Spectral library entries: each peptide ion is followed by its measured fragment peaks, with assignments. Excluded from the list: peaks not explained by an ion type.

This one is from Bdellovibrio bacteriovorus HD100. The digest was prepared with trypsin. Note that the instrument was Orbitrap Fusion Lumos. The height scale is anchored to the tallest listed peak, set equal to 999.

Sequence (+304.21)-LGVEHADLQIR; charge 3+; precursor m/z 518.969
(110.071 499) imm(H)
(175.119 999) y1
(305.213 161) cleaved tag
(418.299 107) b1
(420.749 155) b5^2+
(426.737 161) y7^2+
(475.321 427) b2
(513.781 175) b7^2+
(529.345 376) y4
(546.397 101) a3
(574.391 332) b3
(625.844 61) b9-17^2+
(644.371 397) y5
(675.436 63) a4
(703.433 506) b4
(715.409 539) y6
(981.509 88) y8
(982.517 89) y8 isotope
(1137.604 73) y10
Match confidence: 99%

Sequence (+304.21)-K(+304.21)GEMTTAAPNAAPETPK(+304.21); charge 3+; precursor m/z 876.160
(212.103 98) internal PN
(227.102 68) internal PE
(274.689 35) y2^2+
(283.140 244) internal APN
(305.214 36) cleaved tag
(325.213 24) y3^2+
(328.150 85) internal PET
(354.177 146) internal AAPN
(369.261 26) b1^2+
(429.256 35) y5-18^2+
(438.261 69) y5^2+
(451.320 104) y1
(462.294 73) b3^2+
(527.815 63) b4^2+
(548.372 871) y2
(578.337 132) b5^2+
(619.857 61) b6-18^2+
(628.861 265) b6^2+
(649.420 229) y3
(655.375 109) b7-18^2+
(664.380 575) b7^2+
(699.898 999) b8^2+
(737.517 70) b1
(748.426 23) b9^2+
(760.453 31) y4-18
(778.461 57) y4
(805.446 229) b10^2+
(840.964 202) b11^2+
(857.504 54) y5-18
(923.583 42) b3
(946.552 103) y6
(1017.590 28) y7
(1054.623 43) b4
(1155.674 56) b5
(1228.687 102) y9
(1256.710 51) b6
(1299.753 37) a7
(1309.738 32) b7-18
(1327.752 141) b7
(1370.797 37) a8
(1398.790 278) b8
(1751.958 19) b12
Match confidence: 99%